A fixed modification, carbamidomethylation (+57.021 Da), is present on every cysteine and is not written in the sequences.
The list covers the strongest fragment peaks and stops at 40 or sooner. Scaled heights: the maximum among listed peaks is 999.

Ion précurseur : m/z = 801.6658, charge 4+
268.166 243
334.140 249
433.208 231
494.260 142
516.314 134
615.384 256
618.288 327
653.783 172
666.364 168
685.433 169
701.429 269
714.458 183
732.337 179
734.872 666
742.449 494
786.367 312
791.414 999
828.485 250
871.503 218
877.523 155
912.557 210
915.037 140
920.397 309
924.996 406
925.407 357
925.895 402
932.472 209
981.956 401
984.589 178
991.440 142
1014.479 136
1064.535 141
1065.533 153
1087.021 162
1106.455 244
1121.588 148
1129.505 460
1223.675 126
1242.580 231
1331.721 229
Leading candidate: M[Oxidation]HAAYIRPGGVALDLPLGLLDDIYEFAEK - very likely
Modifications: oxidation on M1; Molecular formula: C147H227N35O43S; Calculated mass: 3202.6373 Da; Mass error: -1.0 ppm; Share of listed intensity explained: 34%; Bonds covered: 8 of 28; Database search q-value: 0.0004; Protein: Complex I-49kD (PSYICH_LOCUS192, A0A9P0CHT5); Organism: Psylliodes chrysocephalus; Measured neutral mass: 3202.634 Da; Residues whose order the peaks leave open: M1-D14, P16-G18, D22-I23, Y24-E25, F26-K29
Assigned peaks: y(4) 494.260 | y(6) 786.367 | y(8) 1014.479 | y(9) 1129.505 | y(10) 1242.580 | b(14)^2 734.872 | b(15)^2 791.414 | b(18)^2 924.996 | int PLG 268.166

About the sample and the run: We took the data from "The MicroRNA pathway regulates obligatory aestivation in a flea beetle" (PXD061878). The material is from Psylliodes chrysocephalus. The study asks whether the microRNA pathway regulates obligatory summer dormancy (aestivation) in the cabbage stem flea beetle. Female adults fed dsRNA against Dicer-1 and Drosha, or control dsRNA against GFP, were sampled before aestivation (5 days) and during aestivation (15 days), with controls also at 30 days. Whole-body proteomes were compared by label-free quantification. Recorded for this sample: material: whole body, adult females (pool of 4). The digestion used trypsin. Precursors were fragmented using HCD; instrument: Q Exactive.